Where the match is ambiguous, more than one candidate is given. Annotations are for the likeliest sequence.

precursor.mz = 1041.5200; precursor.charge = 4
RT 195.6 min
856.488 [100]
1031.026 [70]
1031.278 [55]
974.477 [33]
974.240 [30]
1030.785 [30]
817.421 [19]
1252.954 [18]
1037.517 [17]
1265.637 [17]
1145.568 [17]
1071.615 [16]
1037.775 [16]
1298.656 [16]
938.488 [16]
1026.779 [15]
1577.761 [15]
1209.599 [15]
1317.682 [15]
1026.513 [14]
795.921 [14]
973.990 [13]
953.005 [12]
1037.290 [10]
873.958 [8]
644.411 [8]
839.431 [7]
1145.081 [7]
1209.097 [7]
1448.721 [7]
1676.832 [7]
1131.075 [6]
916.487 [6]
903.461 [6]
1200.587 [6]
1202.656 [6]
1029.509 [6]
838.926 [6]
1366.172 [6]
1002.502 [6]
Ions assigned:
y6+: 644.411
b13++: 817.421
y15++: 838.926
y15++ 13C: 839.431
y8+: 856.488
b14++: 873.958
y33++++: 973.990
y33++++ 13C: 974.240
b16++: 1002.502
y10+: 1071.615
y21-NH3++: 1200.587
y11+: 1202.656
y21++: 1209.097
y31+++: 1209.599
y22++: 1265.637
y12+: 1317.682
y13+: 1448.721
y14+: 1577.761
y15+: 1676.832
Putative IDs:
1. [Carbamyl]-KVHEEEIRELQAQLQEQQVQVEMDMSKPDLTAALR: 90%
PTMs: carbamylation on the N-terminus
Stretches of unproven order: K1-V2, H3-E4, E5-Q13, Q15-E16, Q17-Q20, S26-K27, P28-D29, L30-R35

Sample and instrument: Sample origin: Homo sapiens. Extracellular matrix remodelling in varicose saphenous veins was compared with normal saphenous veins using proteomics. ECM proteins were sequentially extracted with NaCl and guanidine hydrochloride from tissue of six patients per group. Protease for the digest: trypsin. Note that fragmentation was by HCD.